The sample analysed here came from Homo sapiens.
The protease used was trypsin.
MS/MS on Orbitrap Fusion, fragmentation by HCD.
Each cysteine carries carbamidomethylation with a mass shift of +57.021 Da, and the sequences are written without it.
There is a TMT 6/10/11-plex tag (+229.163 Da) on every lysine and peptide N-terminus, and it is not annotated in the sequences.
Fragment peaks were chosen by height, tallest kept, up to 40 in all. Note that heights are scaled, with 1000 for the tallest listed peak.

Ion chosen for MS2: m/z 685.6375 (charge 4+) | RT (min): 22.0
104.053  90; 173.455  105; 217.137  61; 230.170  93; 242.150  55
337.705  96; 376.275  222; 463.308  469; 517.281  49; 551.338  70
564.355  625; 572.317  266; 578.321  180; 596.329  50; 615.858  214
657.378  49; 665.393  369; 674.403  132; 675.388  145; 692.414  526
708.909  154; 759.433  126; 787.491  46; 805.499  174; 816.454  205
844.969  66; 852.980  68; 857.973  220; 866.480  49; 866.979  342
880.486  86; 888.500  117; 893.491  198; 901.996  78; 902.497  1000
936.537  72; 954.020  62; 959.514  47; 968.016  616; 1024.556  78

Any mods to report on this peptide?
No, nothing to report.

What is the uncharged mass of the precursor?
In daltons, 2738.521, from (m/z − 1.00728) × 4.

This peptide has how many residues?
Its length is 19 residues.

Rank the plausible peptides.
SAELNKEVSTNTAMIQTSK
Assignment confidence: 99%
Next best: -

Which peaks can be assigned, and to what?
376.275 [y1+], 463.308 [y2+], 564.355 [y3+], 692.414 [y4+], 805.499 [y5+], 936.537 [y6+], 517.281 [b3+], 551.338 [b6++], 615.858 [b7++], 665.393 [b8++], 708.909 [b9++], 759.433 [b10++], 816.454 [b11++], 866.979 [b12++], 902.497 [b13++], 968.016 [b14++], 1024.556 [b15++], 674.403 [y4-H2O+], 675.388 [y4-NH3+], 337.705 [y4-H2O++], 787.491 [y5-H2O+], 857.973 [b12-H2O++], 893.491 [b13-H2O++], 242.150 [internal-IQ], 104.053 [imm M], 230.170 [tag ion]